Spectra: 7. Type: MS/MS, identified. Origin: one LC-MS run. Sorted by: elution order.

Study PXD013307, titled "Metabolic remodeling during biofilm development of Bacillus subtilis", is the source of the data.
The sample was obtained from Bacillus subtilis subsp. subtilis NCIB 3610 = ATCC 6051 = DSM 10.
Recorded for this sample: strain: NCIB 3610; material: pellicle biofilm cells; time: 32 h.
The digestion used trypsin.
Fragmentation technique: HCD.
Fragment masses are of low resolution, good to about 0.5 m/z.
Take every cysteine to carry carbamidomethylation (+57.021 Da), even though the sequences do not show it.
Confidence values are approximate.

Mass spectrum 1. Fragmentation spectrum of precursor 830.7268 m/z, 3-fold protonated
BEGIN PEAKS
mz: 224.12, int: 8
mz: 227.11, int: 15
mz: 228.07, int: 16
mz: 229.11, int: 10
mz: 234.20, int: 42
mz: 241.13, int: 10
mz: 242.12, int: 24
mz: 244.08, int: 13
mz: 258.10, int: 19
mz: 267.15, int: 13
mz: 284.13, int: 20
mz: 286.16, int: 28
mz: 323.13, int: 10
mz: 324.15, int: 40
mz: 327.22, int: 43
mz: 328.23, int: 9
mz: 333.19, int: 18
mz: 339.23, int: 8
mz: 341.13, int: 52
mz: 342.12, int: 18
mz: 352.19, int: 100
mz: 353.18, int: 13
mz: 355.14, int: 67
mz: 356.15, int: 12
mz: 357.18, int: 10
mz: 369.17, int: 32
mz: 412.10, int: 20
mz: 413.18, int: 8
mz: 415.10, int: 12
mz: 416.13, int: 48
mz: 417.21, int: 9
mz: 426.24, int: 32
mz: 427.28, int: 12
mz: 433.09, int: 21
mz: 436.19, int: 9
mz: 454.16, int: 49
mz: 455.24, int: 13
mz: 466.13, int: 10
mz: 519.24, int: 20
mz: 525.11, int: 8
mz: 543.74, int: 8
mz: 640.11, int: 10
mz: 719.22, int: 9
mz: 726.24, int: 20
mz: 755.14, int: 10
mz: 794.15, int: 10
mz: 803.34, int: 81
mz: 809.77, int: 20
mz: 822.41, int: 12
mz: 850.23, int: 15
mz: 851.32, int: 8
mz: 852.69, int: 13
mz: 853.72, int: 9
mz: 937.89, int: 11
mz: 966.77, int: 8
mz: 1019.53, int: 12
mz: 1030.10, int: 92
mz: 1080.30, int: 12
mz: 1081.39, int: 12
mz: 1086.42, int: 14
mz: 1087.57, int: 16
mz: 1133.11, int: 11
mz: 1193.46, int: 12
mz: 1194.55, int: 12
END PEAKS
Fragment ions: 234.20 y2+, 258.10 a4+, 286.16 b4+, 333.19 y3+, 415.10 b5-H2O+, 416.13 b5-NH3+, 417.21 b5-NH3+ isotope, 433.09 b5+, 519.24 y4+, 719.22 y6+ or y12++, 803.34 y14++, 852.69 y15++, 1193.46 y10+
Best match: GGNGM[Oxidation]PSGLVPADKLDDMAEWVSK (99%)
Modifications: oxidation on M5
From protein: Cytochrome c-550 (cccA, P24469)
Protein positions: 95-118
Precursor neutral mass: 2489.159 Da

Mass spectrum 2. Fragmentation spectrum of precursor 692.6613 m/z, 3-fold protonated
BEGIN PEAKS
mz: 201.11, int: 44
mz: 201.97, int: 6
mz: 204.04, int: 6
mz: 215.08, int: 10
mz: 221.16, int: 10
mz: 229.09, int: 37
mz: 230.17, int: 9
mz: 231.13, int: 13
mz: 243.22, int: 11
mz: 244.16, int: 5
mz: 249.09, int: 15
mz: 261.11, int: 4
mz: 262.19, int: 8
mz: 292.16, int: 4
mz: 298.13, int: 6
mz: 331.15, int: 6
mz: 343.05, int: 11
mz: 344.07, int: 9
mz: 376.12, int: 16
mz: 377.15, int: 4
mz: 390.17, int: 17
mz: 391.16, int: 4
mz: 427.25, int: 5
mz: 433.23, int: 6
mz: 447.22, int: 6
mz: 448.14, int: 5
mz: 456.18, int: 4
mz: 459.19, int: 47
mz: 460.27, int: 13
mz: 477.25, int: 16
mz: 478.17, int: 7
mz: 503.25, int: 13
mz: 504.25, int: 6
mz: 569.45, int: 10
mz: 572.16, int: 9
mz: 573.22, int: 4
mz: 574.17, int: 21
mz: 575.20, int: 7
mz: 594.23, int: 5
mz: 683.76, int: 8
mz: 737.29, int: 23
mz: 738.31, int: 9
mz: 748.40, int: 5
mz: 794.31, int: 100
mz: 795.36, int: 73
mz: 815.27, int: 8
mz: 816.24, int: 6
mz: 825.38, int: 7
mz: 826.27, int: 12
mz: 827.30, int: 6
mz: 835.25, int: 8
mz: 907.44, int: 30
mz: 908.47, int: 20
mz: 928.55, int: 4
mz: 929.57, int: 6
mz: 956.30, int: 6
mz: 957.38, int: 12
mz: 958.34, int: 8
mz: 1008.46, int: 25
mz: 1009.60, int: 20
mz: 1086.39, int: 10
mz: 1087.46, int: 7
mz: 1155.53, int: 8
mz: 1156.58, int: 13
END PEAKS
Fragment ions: 231.13 y2-NH3+, 331.15 y6++, 376.12 y3+, 377.15 y3+ isotope, 737.29 b14++ or a7+, 794.31 y14++, 835.25 y8+
Best match: EGSNTIYTMMISSGLDQTK (90%)
Modifications: none
From protein: Putative L,D-transpeptidase YciB (yciB, C0SP99)
Protein positions: 83-101
Precursor neutral mass: 2074.962 Da

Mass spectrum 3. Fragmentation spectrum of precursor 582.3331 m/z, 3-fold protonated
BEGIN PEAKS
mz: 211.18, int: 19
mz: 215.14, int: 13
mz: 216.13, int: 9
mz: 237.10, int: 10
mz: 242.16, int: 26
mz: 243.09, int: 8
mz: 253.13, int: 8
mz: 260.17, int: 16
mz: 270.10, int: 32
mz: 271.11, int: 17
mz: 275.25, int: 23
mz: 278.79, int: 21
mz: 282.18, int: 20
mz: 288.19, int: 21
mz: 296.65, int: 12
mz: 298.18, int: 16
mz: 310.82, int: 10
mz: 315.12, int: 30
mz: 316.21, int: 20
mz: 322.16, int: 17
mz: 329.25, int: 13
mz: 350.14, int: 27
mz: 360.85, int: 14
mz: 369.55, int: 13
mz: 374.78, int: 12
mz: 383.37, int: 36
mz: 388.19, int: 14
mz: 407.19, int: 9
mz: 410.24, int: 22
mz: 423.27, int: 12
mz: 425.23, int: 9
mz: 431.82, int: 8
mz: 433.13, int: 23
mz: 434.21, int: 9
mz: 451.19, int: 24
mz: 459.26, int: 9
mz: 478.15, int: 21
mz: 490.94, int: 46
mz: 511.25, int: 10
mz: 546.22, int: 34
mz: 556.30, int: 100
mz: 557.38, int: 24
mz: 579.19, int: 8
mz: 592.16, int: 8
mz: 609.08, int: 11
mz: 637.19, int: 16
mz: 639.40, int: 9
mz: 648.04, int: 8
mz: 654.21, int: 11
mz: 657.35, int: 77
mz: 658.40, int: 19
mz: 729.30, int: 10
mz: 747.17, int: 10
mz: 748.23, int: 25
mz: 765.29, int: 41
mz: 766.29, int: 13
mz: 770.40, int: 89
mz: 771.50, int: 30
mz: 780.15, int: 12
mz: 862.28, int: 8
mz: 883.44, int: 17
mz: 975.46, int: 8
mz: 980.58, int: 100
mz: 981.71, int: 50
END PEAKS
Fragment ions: 260.17 a2+, 270.10 b2-H2O+, 275.25 y2+, 278.79 y5++, 329.25 y6++, 388.19 y3+, 431.82 b6++, 433.13 b3-H2O+, 434.21 b3-H2O+ isotope, 451.19 b3+, 459.26 y4+, 490.94 y9++, 556.30 y5+, 557.38 y5+ isotope, 637.19 b4+, 648.04 y11++, 657.35 y6+, 658.40 y6+ isotope, 729.30 y12++, 748.23 b5-NH3+, 765.29 b5+, 766.29 b5+ isotope, 770.40 y7+, 771.50 y7+ isotope, 780.15 y13++, 862.28 b6+, 975.46 b7+, 980.58 y9+, 981.71 y9+ isotope
Best match: WTYWQPLITPALKK (99%)
Modifications: none
From protein: Uncharacterized protein YjcH (yjcH, O31630)
Protein positions: 225-238
Precursor neutral mass: 1743.977 Da

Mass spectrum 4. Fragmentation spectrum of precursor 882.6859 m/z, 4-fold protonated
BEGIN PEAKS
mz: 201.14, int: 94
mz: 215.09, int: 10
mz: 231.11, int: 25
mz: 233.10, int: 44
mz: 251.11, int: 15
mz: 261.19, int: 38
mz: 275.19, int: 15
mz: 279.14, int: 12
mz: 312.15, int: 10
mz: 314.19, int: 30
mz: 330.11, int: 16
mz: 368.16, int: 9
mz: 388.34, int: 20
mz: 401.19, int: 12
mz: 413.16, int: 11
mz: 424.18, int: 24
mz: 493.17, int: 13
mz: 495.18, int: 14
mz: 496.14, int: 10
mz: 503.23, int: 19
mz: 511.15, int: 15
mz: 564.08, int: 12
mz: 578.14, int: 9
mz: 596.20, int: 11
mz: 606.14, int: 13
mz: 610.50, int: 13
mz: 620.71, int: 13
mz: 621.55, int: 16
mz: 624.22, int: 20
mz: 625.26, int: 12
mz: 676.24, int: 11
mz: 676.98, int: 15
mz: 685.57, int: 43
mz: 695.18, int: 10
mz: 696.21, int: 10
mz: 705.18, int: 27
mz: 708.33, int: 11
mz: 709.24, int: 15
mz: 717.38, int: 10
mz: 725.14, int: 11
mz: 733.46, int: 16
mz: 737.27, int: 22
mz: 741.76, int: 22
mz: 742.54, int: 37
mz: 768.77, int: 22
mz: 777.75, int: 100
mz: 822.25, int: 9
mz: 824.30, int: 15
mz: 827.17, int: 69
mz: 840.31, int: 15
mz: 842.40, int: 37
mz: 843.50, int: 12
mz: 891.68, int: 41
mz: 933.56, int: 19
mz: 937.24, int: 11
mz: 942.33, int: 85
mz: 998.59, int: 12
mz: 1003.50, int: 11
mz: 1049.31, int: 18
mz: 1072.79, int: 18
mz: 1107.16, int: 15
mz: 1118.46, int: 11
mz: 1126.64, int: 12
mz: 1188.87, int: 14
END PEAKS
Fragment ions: 201.14 b2+, 275.19 y2+, 314.19 b3+, 388.34 y3+, 503.23 y4+, 685.57 y12++, 705.18 y6+, 737.27 b6+, 777.75 y14++, 824.30 b7+, 827.17 y15++, 842.40 y7+, 843.50 y7+ isotope, 891.68 y16++, 942.33 y17++, 998.59 y18++, 1049.31 y19++, 1126.64 y10+
Best match: AELPYYSLTDYDTLTEVALENGNIHSDDLKK (99%)
Modifications: none
From protein: Orotate phosphoribosyltransferase (pyrE, P25972)
Protein positions: 170-200
Precursor neutral mass: 3526.714 Da

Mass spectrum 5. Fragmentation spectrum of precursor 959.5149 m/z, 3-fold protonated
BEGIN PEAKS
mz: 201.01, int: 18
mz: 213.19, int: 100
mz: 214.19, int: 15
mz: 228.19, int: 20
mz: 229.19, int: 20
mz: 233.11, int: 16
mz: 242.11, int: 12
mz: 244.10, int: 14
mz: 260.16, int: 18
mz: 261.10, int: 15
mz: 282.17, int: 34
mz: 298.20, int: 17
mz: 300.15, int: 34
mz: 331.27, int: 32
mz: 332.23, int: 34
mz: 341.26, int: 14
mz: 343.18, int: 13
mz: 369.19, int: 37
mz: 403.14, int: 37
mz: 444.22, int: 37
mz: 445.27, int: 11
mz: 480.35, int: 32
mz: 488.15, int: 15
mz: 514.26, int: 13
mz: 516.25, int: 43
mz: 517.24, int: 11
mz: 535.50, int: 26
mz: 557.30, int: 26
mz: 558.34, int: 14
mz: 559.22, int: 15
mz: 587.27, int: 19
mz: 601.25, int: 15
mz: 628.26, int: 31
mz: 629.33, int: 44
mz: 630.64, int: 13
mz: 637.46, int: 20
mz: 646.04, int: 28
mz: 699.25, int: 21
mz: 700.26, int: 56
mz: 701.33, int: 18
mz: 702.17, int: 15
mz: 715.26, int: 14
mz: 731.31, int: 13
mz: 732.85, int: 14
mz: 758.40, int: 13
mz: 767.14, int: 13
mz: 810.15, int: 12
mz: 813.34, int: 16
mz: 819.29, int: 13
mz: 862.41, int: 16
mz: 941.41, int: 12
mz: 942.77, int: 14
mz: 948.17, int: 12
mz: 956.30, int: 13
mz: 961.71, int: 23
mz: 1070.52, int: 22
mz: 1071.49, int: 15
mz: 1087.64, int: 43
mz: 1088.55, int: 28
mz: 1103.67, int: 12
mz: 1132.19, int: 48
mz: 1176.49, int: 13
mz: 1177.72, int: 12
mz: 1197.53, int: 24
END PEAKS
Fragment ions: 213.19 b2+, 242.11 y2-H2O+, 260.16 y2+, 282.17 b3-H2O+, 300.15 b3+, 331.27 y3+, 369.19 b4-H2O+, 444.22 y4+, 445.27 y4+ isotope, 480.35 y9++, 557.30 y5+, 587.27 a6+, 628.26 y6+, 699.25 y7+, 862.41 y8+, 1070.52 y10-NH3+, 1071.49 y10-NH3+ isotope, 1087.64 y10+, 1088.55 y10+ isotope, 1197.53 y23++
Best match: IVSSPMGGSFGGKDELNIQPYAALLALK (90%)
Modifications: none
From protein: Probable xanthine dehydrogenase subunit D (pucD, O32144)
Protein positions: 226-253
Precursor neutral mass: 2875.523 Da

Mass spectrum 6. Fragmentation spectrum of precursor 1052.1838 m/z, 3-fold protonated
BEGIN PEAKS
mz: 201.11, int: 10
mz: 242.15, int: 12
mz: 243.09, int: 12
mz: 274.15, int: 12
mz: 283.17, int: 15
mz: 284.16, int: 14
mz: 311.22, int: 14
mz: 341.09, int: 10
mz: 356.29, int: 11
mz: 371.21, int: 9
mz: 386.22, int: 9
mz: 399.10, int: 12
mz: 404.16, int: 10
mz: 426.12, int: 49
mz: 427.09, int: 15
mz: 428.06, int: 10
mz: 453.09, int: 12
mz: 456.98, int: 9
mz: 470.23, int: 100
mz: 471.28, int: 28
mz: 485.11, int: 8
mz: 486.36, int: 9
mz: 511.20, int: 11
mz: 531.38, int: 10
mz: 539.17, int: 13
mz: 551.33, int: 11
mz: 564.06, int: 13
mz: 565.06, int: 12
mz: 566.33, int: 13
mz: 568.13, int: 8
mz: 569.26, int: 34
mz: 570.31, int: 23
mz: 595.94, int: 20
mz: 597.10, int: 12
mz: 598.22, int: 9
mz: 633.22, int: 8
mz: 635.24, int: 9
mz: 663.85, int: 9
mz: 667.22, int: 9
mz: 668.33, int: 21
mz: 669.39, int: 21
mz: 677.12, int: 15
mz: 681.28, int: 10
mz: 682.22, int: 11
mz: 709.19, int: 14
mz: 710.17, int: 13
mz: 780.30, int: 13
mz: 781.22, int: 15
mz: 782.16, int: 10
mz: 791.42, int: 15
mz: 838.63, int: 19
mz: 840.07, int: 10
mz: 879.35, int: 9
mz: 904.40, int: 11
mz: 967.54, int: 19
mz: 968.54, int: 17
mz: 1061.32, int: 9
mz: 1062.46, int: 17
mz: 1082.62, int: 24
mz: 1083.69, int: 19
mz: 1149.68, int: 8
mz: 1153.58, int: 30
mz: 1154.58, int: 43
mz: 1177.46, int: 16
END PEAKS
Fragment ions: 404.16 y3+, 564.06 y4+, 669.39 b6+, 791.42 y6+, 904.40 y7+, 1062.46 y9+, 1177.46 y10+
Best match: LVTNQIELSAYELENM[Oxidation]LDGTLNLCQEK (90%)
Modifications: oxidation on M16
From protein: Uncharacterized oxidoreductase YcsN (ycsN, P42972)
Protein positions: 176-202
Precursor neutral mass: 3153.530 Da

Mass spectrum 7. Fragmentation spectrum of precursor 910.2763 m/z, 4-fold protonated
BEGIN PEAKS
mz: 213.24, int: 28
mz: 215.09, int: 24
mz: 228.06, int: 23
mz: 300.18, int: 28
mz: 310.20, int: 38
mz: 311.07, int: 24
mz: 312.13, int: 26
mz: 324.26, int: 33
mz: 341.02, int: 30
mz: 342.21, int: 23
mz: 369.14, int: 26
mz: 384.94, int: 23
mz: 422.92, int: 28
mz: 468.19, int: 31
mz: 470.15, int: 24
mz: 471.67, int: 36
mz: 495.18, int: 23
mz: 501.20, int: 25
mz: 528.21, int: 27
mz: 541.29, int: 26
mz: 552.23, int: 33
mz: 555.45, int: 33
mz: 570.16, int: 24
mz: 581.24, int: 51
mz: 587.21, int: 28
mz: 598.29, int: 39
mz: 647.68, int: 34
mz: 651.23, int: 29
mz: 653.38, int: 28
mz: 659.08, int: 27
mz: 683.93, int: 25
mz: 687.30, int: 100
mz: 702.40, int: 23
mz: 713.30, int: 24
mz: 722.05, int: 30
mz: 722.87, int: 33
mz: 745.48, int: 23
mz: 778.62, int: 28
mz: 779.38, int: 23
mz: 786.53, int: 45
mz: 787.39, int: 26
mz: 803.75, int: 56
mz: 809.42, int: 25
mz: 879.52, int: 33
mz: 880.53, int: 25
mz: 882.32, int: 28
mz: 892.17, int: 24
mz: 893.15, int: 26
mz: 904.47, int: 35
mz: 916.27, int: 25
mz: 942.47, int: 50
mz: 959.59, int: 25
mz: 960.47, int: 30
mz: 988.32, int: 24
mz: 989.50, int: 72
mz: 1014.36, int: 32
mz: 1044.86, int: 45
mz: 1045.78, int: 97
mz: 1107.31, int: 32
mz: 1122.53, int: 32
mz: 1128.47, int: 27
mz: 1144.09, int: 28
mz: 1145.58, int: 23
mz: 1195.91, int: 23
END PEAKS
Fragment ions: 687.30 y6+, 786.53 y7+, 787.39 y7+ isotope, 960.47 b21++, 1014.36 y9+, 1044.86 b23++
Best match: KAAVLGSGVMGSGIAAHLANIGIPVLLLDIVPNDLTK (90%)
Modifications: none
From protein: Probable 3-hydroxyacyl-CoA dehydrogenase (fadN, O32178)
Protein positions: 7-43
Precursor neutral mass: 3637.076 Da